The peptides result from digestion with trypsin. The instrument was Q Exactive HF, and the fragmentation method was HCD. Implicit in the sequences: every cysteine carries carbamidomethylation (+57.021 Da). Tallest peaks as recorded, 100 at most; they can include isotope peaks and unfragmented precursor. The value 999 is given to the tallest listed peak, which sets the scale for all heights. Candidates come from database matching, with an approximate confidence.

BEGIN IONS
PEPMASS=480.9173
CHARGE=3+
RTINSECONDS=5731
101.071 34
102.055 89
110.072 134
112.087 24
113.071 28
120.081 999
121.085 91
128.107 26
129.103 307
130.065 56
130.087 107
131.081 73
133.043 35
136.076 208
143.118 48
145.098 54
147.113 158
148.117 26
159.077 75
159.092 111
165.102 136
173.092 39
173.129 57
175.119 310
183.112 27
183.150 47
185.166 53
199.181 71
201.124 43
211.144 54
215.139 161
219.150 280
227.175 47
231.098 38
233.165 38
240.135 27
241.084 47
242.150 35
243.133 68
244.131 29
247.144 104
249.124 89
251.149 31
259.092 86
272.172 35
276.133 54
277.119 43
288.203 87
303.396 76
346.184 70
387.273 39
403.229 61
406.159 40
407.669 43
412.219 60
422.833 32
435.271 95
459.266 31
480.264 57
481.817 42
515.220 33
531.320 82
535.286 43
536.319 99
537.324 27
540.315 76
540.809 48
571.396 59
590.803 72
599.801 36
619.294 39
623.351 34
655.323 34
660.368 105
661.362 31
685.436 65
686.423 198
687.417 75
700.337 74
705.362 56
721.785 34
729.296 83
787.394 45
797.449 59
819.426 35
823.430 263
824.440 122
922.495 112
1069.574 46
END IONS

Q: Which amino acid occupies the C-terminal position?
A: Residue: arginine (R).

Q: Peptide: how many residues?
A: 11 amino acid residues.

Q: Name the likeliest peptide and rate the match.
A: IEEFVYEKLDR
Posterior probability: 99%

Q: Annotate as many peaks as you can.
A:
- immonium F, 120.08
- y1, 175.12
- y6, 823.43
- immonium Y, 136.08
- a2, 215.14
- y6 M+1, 824.44
- y7, 922.50
- y5, 660.37
- immonium F M+1, 121.09
- immonium E, 102.06
- y4, 531.32
- y9-H2O++, 590.80
- b2, 243.13
- y3, 403.23
- y6++, 412.22
- y8, 1069.57
- y8++, 535.29
- EEF internal, 406.16
- y9++, 599.80
- y10-H2O++, 655.32
- immonium R-NH3, 112.09

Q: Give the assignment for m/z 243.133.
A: The identity of the m/z 243.133 peak is b2: the first 2 residues (IE), charge 1+.

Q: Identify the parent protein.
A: Endophilin-B1 (SH3GLB1, Q9Y371), residues 75 to 85.

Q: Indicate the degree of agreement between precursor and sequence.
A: That is an error of +0.3 ppm, since the calculated m/z is 480.9172.

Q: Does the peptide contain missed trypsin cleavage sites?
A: Missed cleavage count: 1; located after K8.